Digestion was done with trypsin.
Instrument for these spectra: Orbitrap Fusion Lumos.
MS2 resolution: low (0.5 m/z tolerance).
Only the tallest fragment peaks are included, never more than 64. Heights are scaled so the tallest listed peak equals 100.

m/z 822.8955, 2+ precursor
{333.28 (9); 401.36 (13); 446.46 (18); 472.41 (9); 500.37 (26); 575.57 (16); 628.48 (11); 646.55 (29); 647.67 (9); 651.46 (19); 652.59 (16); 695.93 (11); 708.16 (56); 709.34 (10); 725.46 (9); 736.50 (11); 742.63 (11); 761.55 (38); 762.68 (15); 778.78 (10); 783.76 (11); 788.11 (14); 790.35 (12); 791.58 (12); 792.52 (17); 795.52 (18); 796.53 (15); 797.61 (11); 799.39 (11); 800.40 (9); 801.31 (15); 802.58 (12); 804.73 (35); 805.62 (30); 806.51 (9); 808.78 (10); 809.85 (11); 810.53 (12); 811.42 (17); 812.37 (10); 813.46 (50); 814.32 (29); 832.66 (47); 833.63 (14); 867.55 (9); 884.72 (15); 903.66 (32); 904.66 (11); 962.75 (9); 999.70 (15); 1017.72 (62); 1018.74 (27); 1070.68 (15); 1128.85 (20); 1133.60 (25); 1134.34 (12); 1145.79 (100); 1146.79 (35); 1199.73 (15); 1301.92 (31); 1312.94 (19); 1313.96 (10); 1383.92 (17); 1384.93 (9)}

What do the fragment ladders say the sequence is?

The 2+ precursor ion, m/z 822.8955, has neutral mass 1643.776 Da.

Series: y; read from: C-terminus; start: water plus a proton (19.018):
y(n) 333.28: +314.26 = maybe K/Q + W; order not shown
y(n) 446.46: +113.18 = L/I
y(n) 575.57: +129.11 = E
y(n) 646.55: +70.98 = A
y(n) 761.55: +115.00 = D
y(n) 832.66: +71.11 = A
y(n) 903.66: +71.00 = A
y(n) 1017.72: +114.06 = N
y(n) 1145.79: +128.07 = K/Q
y(n) 1301.92: +156.13 = maybe R, or G + V; order not shown
Remainder from the last y ion to MH+: 342.86 = a gap that this step does not resolve

b ions read from the N-terminal end; the starting point is a proton (1.007):
b(n) 401.36: +400.35 = a gap that this step does not resolve
b(n) 500.37: +99.01 = V
b(n) 628.48: +128.11 = K/Q
b(n) 742.63: +114.15 = N
b(n) 884.72: +142.09 = a mass that would fit A + A
b(n) 1070.68: +185.96 = maybe W, or A + D, or E + G, or S + V; order not shown
b(n) 1199.73: +129.05 = E
b(n) 1312.94: +113.21 = L/I
b(n) 1383.92: +70.98 = A
Subtract the last b ion from the whole peptide (MH+, less water): 242.85 = maybe D + K/Q, or E + N, or G + W, or R + S; order not shown

Across the two ladders, b 401.36 to the complement of y 1301.92: 57.49 = G

Partial sequence: [342.86 Da]GV(K/Q)NAADAELA[242.85 Da]. I and L are not distinguished.

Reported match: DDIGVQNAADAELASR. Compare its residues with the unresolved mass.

The gap of 342.86 is DDI, calculated 343.138.
The gap of 242.85 is SR, calculated 243.133.
Whole peptide: calculated 1643.775 Da, measured 1643.776.

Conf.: firm, 99%
Annotation:
mz,ion
333.28,y3
446.46,y4
575.57,y5
646.55,y6
761.55,y7
832.66,y8
903.66,y9
1017.72,y10
1145.79,y11
1301.92,y13
708.16,y14^2
401.36,b4
500.37,b5
628.48,b6
742.63,b7
884.72,b9
1070.68,b11
1199.73,b12
1312.94,b13
1383.92,b14
725.46,b7-17
795.52,b8-18
867.55,b9-17
472.41,a5
999.70,b10 or y10-18
647.67,y6 isotope
762.68,y7 isotope
833.63,y8 isotope
904.66,y9 isotope
1018.74,y10 isotope
1146.79,y11 isotope
1313.96,b13 isotope
1384.93,b14 isotope